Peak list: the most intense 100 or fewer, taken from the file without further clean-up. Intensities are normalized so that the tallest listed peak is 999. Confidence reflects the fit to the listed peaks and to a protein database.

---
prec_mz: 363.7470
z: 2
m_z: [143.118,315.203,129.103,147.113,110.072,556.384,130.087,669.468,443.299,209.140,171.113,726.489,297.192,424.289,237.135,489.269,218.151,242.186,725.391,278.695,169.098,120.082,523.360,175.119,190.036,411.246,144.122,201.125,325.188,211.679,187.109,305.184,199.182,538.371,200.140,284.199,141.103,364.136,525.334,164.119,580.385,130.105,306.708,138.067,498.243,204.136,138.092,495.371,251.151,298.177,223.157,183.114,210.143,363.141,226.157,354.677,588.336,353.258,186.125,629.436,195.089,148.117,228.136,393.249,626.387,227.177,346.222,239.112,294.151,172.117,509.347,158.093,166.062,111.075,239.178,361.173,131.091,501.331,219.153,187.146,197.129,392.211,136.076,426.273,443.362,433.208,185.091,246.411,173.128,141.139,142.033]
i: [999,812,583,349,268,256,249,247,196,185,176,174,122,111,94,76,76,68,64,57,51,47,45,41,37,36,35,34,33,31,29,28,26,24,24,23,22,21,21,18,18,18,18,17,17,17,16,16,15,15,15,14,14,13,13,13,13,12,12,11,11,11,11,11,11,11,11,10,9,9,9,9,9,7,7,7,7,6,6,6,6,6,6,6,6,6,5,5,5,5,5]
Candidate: GLLKPAK
Confidence: firm
Modifications: none; Elemental formula: C34H63N9O8; Calculated mass: 725.4800 Da; Precursor error: -0.7 ppm; Bonds covered: 6 of 6; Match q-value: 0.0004; Order not shown by the fragments: none
Fragment assignments:
- y1-H2O, 129.103
- y1-NH3, 130.087
- y1-H2O isotope, 130.105
- y1-NH3 isotope, 131.091
- internal-PA-CO, 141.103
- a2, 143.118
- a2 isotope, 144.122
- y1, 147.113
- y1 isotope, 148.117
- internal-PA, 169.098
- b2, 171.113
- b2 isotope, 172.117
- internal-LL-CO, 199.182
- y2-H2O, 200.140
- y2-NH3, 201.125
- y2, 218.151
- y2 isotope, 219.153
- internal-KP, 226.157
- internal-LL, 227.177
- internal-LK, 242.186
- y5^2, 278.695
- b3, 284.199
- y3-H2O, 297.192
- y3-NH3, 298.177
- y3, 315.203
- y4-NH3, 426.273
- y4, 443.299
- b5, 509.347
- y5, 556.384
- b6, 580.385
- y6, 669.468
- precursor, 726.489

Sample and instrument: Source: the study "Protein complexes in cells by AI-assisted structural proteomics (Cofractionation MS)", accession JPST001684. The sample was sourced from Bacillus subtilis subsp. subtilis str. 168. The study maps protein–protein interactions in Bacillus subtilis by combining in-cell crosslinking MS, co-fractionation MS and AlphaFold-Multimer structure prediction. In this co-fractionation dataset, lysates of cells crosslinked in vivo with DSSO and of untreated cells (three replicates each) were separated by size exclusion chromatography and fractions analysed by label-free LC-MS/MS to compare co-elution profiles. Sample details: strain: 168. Proteolysis was carried out with trypsin. Source instrument: Q Exactive.